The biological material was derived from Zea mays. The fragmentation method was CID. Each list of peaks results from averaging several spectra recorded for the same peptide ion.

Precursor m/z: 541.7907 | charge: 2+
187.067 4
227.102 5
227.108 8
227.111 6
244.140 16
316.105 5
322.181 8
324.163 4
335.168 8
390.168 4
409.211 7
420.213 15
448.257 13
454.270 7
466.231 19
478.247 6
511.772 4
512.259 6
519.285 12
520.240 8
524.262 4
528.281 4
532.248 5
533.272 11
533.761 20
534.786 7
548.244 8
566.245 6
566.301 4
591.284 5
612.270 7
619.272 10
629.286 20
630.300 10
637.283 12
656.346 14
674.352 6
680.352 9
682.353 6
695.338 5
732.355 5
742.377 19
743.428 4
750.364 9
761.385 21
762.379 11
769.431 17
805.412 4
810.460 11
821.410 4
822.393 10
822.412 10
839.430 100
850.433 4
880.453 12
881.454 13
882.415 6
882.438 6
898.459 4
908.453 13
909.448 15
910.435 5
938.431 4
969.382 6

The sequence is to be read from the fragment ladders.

The neutral mass is 1081.567 Da for the 2+ precursor at m/z 541.7907.

Start at 19.018 (water plus a proton) and follow the y series from the C-terminus:
y2 322.181: +303.163 = possibly F + R
y3 409.211: +87.030 = S
y4 466.231: +57.020 = G
y5 629.286: +163.055 = Y
y6 742.377: +113.091 = L/I
y7 839.430: +97.053 = P
Last y ion to whole peptide (MH+): 243.14 = possibly R + S

b ions: N-terminus first, starting mass one proton (1.007):
b2 244.140: +243.133 = possibly D + K, or R + S
b4 454.270: +210.130 = possibly L/I + P
b6 674.352: +220.082 = possibly G + Y
b7 761.385: +87.033 = S
b8 908.453: +147.068 = F
Spacing between the final b ion and MH+ minus water: 156.11 = R

So far the sequence reads [gap 243.133]PLYGSFR, with masses in place of the unread parts. Each L may be isoleucine.

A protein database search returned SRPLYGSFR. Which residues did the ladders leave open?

SR accounts for the 243.133 gap (calc. 243.133).
The peptide's calculated mass is 1081.567 Da.

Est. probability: 0.99
Fragment assignments:
227.111  b2-17
244.140  b2
322.181  y2
324.163  b3-17
409.211  y3
420.213  y7^2
454.270  b4
466.231  y4
533.272  parent-17^2
612.270  y5-17
629.286  y5
630.300  y5 isotope
656.346  b6-18
674.352  b6
742.377  y6
761.385  b7
762.379  b7 isotope
821.410  y7-18
822.412  y7-17
839.430  y7
880.453  a8
881.454  a8 isotope
908.453  b8